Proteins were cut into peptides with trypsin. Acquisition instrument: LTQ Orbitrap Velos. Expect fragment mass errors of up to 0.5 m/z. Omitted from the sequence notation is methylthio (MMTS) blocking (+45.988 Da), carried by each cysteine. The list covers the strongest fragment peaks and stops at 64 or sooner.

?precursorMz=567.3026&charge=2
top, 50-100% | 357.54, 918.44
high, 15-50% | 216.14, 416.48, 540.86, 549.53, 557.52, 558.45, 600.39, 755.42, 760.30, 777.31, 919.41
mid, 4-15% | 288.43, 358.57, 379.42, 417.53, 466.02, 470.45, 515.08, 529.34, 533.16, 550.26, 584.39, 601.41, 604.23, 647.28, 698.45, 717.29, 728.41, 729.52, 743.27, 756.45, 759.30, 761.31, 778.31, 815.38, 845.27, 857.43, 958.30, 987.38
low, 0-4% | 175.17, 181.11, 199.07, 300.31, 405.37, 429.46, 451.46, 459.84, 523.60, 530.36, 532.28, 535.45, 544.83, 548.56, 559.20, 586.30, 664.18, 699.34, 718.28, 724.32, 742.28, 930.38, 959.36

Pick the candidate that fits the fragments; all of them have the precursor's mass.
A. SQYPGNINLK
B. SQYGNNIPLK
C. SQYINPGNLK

Answer: B, SQYGNNIPLK.

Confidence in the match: 99%
Peak labels: 199.07 = b2-NH3, 216.14 = b2, 357.54 = y3, 358.57 = y3 M+1, 379.42 = b3, 459.84 = y8++, 470.45 = y4, 532.28 = b5-H2O, 533.16 = b5-NH3, 550.26 = b5, 558.45 = prec-H2O++, 584.39 = y5, 647.28 = b6-NH3, 664.18 = b6, 698.45 = y6, 755.42 = y7, 756.45 = y7 M+1, 759.30 = b7-H2O, 760.30 = b7-NH3, 761.31 = b7-NH3 M+1, 777.31 = b7, 778.31 = b7 M+1, 857.43 = b8-NH3, 918.44 = y8, 919.41 = y8 M+1, 987.38 = b9